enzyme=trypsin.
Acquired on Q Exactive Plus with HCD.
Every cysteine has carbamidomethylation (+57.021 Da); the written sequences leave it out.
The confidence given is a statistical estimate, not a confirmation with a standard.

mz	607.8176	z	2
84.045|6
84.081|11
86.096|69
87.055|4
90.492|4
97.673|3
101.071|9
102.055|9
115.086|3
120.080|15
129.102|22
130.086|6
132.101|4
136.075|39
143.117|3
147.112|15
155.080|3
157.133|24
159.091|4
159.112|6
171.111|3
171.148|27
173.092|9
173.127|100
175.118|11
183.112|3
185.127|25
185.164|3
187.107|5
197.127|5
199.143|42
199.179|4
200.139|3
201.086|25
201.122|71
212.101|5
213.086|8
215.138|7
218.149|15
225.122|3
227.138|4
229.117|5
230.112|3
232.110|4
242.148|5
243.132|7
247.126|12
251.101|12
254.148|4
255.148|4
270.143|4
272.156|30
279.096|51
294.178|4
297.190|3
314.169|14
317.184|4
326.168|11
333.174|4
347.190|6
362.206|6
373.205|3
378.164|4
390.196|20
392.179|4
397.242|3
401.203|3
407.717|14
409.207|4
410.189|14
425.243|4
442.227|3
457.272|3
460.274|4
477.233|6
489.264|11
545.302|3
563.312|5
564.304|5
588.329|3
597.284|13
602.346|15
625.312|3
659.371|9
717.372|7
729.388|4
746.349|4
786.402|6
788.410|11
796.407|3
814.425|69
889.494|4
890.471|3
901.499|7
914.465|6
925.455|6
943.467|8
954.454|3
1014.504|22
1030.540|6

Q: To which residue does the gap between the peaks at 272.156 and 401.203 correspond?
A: With a residue mass of 129.043, glutamate (E) matches the gap of 129.047.

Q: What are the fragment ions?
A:
84.05	immonium E-H2O
84.08	immonium K-NH3
86.10	immonium L/I
102.06	immonium E
129.10	y1-H2O
130.09	y1-NH3
147.11	y1
157.13	LA-CO internal
173.09	AE-CO internal
173.13	a2
183.11	b2-H2O
185.13	LA internal
200.14	y2-H2O
201.09	AE internal
201.12	b2
213.09	PD internal
218.15	y2
229.12	DL internal
254.15	b3-H2O
272.16	b3
314.17	LAE internal
326.17	PDL internal
333.17	y3
373.21	a4
390.20	y4
401.20	b4
407.72	y8²⁺
489.26	y5
597.28	PDLVGD internal
602.35	y6
717.37	y7
814.43	y8
925.46	y9-H2O
943.47	y9
1014.50	y10

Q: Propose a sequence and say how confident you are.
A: SLAEPDLVGDAK, 0.99

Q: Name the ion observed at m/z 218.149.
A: The peak at m/z 218.149 comes from y2, that is, the last 2 residues (AK), charge 1+.